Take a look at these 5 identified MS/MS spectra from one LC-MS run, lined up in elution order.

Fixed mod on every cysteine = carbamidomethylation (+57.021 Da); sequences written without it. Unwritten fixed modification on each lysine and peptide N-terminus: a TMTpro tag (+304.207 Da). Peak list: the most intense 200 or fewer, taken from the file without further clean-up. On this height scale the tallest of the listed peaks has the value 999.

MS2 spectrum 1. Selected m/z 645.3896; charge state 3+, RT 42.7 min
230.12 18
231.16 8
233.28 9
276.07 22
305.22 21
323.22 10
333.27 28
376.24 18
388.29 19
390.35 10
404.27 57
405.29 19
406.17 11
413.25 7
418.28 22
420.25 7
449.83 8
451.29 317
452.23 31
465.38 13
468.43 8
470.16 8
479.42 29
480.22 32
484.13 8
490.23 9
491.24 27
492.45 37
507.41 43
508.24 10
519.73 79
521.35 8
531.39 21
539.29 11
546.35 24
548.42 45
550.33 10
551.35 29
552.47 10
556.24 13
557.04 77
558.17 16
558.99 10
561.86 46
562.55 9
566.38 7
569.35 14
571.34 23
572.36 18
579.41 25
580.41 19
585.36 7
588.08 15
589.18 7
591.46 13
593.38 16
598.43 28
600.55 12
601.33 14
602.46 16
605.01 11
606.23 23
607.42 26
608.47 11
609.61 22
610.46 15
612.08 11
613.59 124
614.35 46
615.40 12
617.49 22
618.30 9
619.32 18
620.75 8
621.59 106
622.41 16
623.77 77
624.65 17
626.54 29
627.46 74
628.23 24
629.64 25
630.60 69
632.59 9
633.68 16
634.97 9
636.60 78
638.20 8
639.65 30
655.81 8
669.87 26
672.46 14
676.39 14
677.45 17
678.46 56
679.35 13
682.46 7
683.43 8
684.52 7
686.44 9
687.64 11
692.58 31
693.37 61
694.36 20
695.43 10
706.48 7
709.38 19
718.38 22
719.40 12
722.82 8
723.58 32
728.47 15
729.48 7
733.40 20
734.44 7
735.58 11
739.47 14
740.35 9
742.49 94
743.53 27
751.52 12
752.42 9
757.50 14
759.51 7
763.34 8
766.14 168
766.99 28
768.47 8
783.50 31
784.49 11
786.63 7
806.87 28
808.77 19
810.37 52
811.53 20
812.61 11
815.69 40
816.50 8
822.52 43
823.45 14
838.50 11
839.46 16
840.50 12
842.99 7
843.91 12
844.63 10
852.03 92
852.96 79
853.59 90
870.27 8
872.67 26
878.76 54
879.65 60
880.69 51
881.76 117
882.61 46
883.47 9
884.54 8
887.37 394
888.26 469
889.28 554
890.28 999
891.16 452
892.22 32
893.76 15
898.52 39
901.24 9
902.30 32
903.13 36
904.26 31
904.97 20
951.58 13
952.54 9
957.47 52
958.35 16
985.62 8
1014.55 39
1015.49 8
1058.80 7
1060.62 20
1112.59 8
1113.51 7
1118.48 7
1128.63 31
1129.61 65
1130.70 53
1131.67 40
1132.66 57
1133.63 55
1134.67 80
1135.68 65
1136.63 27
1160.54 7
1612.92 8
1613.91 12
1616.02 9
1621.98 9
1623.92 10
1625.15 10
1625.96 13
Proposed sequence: VFKEENQK (90%)
Modifications: only the fixed ones; Calculated mass: 1933.1454 Da; Error: +0.8 ppm; Protein: Bcl-2-associated transcription factor 1 (BCLAF1, Q9NYF8); Order not shown by the fragments: K3-E4
Peaks accounted for: 404.27: b1, 405.29: b1 isotope, 451.29: y1, 452.23: y1 isotope, 551.35: b2, 552.47: b2 isotope, 557.04: b4 2+, 579.41: y2, 621.59: b5 2+, 678.46: b6 2+, 692.58: y6 2+, 693.37: y3, 694.36: y3 isotope, 742.49: b7 2+, 766.14: y7 2+, 822.52: y4, 823.45: y4 isotope

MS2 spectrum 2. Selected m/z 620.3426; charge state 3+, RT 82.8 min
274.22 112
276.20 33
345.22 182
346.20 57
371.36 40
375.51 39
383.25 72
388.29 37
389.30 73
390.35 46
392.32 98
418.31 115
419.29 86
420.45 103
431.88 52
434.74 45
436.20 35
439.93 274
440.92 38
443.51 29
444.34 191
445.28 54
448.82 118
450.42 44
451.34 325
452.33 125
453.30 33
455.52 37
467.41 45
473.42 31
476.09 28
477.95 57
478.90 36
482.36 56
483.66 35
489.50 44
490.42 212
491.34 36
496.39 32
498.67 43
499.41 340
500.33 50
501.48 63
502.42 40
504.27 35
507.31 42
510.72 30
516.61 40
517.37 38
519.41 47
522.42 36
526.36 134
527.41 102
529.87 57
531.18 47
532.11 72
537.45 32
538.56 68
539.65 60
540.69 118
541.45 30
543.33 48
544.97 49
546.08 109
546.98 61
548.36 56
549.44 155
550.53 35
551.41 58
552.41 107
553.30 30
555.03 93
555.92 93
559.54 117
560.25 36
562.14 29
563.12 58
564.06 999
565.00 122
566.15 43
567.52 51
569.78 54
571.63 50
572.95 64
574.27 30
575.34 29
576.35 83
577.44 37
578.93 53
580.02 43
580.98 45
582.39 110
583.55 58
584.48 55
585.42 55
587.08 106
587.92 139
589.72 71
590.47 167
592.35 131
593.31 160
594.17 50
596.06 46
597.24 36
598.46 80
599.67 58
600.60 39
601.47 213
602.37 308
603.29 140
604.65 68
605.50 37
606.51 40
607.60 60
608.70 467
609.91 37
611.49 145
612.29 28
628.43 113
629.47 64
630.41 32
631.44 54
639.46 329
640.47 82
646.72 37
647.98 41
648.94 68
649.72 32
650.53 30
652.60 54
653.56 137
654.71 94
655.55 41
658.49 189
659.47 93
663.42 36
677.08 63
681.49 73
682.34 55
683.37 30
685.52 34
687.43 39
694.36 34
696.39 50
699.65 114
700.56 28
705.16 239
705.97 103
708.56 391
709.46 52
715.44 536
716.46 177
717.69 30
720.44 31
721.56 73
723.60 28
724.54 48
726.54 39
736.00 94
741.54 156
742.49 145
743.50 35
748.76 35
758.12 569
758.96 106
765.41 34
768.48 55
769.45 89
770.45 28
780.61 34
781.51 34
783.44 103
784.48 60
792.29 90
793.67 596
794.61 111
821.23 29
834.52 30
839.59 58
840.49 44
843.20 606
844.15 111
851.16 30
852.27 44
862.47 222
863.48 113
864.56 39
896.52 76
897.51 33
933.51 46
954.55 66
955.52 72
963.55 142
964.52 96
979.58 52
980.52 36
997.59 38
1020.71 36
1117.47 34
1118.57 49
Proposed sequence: M[+15.9949]VMTLTFGDVVAVR (85%); MVM[+15.9949]TLTFGDVVAVR (5%)
Modifications: oxidation on M1; Calculated mass: 1858.0017 Da; Error: +2.3 ppm; Protein: Fatty acid-binding protein, brain (FABP7, O15540); Order not shown by the fragments: M1-V2, M3-T4, D9-V10
Peaks accounted for (top candidate): 274.22: y2, 345.22: y3, 444.34: y4, 445.28: y4 isotope, 499.41: b6 2+, 526.36: y5-NH3, 551.41: b2, 564.06: b7-H2O 2+, 592.35: b8-H2O 2+, 601.47: b8 2+, 658.49: y6, 659.47: y6 isotope, 708.56: b10 2+, 715.44: y7, 716.46: y7 isotope, 758.12: b11 2+, 783.44: b4, 793.67: b12 2+, 843.20: b13 2+, 862.47: y8, 863.48: y8 isotope, 896.52: b5, 897.51: b5 isotope, 963.55: y9, 964.52: y9 isotope, 997.59: b6

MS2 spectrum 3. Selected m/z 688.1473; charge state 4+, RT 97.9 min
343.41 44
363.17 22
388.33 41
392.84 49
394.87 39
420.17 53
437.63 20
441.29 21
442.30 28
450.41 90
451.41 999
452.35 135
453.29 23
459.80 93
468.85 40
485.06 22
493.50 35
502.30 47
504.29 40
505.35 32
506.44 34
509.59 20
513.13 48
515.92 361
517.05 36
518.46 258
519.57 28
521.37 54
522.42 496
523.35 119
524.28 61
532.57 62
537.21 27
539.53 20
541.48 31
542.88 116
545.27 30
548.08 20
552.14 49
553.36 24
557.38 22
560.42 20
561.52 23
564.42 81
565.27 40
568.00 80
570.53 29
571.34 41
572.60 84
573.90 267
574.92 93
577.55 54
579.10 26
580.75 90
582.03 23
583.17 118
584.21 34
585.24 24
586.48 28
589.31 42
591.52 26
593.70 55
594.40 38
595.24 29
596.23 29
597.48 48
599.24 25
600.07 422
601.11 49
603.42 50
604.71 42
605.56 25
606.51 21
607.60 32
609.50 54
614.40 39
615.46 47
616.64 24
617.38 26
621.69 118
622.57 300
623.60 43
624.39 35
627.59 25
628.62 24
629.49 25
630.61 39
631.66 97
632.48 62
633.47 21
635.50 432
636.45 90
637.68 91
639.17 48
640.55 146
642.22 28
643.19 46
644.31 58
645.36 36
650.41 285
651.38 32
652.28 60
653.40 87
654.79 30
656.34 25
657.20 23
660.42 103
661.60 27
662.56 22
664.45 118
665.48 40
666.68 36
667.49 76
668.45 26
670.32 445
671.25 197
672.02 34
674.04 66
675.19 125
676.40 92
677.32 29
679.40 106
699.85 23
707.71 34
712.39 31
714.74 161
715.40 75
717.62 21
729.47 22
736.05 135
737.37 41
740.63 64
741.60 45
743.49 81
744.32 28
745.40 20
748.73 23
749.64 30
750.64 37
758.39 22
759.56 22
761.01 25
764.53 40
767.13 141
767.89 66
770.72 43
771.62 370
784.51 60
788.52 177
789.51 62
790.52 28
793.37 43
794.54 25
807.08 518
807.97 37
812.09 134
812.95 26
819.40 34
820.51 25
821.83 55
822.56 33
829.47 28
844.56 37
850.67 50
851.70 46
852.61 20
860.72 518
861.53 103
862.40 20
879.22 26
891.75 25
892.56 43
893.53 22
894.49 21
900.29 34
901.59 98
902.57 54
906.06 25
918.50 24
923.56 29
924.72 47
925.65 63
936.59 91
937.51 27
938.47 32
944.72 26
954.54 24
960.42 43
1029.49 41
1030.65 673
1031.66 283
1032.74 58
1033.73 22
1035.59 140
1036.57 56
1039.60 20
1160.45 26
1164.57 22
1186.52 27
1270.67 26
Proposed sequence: LEAGLIEPPFVPDPSVVYAK (99%)
Modifications: only the fixed ones; Calculated mass: 2748.5599 Da; Error: +0.1 ppm; Protein: Rhodopsin kinase GRK7 (GRK7, Q8WTQ7); Order not shown by the fragments: L1-L5, P9-V11, P12-Y18
Peaks accounted for: 451.41: y1, 452.35: y1 isotope, 515.92: b7 2+, 522.42: y2, 523.35: y2 isotope, 640.55: y9 2+, 736.05: b11 2+, 788.52: b5, 789.51: b5 isotope, 812.09: y12 2+, 860.72: y13 2+, 901.59: b6, 902.57: b6 isotope, 1030.65: b7, 1031.66: b7 isotope

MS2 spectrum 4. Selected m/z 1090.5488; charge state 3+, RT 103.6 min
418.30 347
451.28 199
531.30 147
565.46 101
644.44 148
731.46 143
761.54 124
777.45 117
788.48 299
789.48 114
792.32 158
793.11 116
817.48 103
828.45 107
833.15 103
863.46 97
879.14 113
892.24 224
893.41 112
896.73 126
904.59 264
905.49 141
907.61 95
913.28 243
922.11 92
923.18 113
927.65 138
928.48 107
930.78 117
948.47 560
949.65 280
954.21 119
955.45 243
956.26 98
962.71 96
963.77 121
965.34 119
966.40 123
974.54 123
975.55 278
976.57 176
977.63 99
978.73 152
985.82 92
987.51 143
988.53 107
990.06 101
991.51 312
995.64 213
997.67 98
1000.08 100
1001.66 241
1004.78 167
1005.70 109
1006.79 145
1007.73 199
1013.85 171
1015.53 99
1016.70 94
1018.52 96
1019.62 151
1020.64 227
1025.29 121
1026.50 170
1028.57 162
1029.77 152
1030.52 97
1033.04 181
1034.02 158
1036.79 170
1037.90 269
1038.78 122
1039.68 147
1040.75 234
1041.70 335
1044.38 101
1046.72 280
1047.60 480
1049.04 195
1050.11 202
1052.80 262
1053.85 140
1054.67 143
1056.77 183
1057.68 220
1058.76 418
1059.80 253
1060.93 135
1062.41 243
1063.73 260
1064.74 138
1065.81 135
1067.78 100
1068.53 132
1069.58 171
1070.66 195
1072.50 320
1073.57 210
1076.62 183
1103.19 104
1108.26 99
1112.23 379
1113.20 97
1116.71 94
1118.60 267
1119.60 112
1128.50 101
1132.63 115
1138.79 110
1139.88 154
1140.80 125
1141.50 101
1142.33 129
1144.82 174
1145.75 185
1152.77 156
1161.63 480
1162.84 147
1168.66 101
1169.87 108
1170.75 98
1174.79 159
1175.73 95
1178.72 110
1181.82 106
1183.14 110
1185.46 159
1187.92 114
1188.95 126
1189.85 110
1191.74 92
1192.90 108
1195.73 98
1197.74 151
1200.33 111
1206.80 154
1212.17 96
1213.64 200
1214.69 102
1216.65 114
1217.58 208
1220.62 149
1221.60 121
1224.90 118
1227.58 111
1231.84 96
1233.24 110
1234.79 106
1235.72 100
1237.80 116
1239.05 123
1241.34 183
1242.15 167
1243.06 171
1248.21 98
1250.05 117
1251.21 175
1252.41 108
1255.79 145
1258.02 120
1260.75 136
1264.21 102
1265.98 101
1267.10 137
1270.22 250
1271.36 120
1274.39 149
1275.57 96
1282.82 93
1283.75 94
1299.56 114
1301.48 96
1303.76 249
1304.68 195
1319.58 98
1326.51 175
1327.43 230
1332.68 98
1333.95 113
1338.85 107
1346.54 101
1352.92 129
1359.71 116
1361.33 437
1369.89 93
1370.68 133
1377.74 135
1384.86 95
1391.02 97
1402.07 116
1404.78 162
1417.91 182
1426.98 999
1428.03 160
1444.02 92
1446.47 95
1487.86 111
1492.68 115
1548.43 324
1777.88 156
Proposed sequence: ISGNLDSPEGGFDAIM[+15.9949]QVAVCGSLIGWR (99%)
Modifications: oxidation on M16; Calculated mass: 3268.6181 Da; Error: +2.0 ppm; Protein: Integrin beta-1 (ITGB1, P05556); Order not shown by the fragments: I1-D6, P8-A14, M16-V18, I25-W27
Peaks accounted for: 418.30: b1 or y3, 531.30: y4, 644.44: y5, 731.46: y6, 788.48: y7, 833.15: b14 2+, 904.59: b6, 905.49: b6 isotope, 948.47: y8, 949.65: y8 isotope, 974.54: b7-NH3, 991.51: b7, 1047.60: y9, 1076.62: b18 2+, 1112.23: b19 2+, 1118.60: y10, 1119.60: y10 isotope, 1161.63: b20 2+, 1217.58: y11 or b9, 1270.22: b22 2+, 1361.33: b24-H2O 2+, 1426.98: b25 2+ or y27 2+, 1492.68: y13, 1548.43: b27 2+, 1777.88: b15

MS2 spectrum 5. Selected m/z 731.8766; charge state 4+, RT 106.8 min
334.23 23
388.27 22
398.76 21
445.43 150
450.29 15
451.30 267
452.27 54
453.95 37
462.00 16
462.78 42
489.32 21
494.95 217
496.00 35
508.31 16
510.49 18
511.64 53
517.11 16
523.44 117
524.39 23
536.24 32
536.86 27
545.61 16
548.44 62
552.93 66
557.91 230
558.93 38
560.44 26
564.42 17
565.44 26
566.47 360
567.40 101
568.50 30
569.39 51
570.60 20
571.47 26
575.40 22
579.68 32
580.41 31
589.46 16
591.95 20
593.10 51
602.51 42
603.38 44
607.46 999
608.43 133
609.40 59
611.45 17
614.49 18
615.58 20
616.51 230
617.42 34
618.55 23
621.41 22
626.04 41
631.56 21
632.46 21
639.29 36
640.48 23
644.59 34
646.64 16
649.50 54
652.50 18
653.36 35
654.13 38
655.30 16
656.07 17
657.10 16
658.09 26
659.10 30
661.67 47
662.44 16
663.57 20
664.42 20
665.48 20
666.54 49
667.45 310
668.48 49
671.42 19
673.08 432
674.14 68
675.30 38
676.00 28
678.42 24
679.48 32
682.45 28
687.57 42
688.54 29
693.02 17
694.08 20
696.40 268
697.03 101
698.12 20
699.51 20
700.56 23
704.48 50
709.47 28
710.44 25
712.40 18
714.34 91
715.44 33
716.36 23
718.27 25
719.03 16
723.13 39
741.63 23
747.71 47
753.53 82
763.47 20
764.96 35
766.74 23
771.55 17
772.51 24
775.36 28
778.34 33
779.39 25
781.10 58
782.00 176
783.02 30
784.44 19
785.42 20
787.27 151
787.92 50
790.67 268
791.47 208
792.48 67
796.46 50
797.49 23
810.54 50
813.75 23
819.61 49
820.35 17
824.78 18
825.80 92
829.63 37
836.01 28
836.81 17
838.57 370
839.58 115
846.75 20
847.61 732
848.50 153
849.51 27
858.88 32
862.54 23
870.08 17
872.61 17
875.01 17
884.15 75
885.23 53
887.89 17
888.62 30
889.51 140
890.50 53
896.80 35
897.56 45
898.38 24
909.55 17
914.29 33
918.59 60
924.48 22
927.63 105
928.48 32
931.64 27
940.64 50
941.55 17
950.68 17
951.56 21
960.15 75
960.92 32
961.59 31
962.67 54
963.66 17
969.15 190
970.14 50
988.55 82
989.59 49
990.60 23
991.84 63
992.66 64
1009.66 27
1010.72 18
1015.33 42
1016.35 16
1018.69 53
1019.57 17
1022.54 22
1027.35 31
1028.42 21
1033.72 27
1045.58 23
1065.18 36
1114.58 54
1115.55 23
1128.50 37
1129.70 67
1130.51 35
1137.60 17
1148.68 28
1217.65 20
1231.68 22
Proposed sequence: ALADDVVGSVLDCFSFQETDK (99%)
Modifications: only the fixed ones; Calculated mass: 2923.4770 Da; Error: +0.1 ppm; Protein: Tubulin-specific chaperone D (TBCD, Q9BTW9); Order not shown by the fragments: A1-L2, D4-V6, S9-V10, D12-S15, F16-Q17
Peaks accounted for: 445.43: b6 2+, 451.30: y1, 452.27: y1 isotope, 489.32: b2, 494.95: b7 2+, 523.44: b8 2+, 560.44: b3, 566.47: y2, 567.40: y2 isotope, 607.46: b10-H2O 2+, 616.51: b10 2+, 667.45: y3, 668.48: y3 isotope, 673.08: b11 2+, 782.00: y10-H2O 2+, 790.67: b5 or y10 2+, 796.46: y4, 797.49: y4 isotope, 838.57: y11-H2O 2+, 847.61: y11 2+, 889.51: b6, 890.50: b6 isotope, 927.63: b15 2+, 969.15: y14 2+, 988.55: b7, 989.59: b7 isotope, 1045.58: b8, 1231.68: b10

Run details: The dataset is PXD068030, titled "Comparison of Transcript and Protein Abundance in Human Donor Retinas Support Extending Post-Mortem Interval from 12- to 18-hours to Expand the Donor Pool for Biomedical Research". Species sampled: Homo sapiens. Experimental condition: material: retina (macular punch inferior to fovea); mixed in multiplex: post-mortem interval 12 h and 18 h, 7 donors; fraction: high pH fraction 30% acetonitrile. The proteins had been digested by trypsin. Instrument and fragmentation method: Orbitrap Eclipse, CID. Low-resolution MS/MS; allow 0.5 m/z on fragment masses.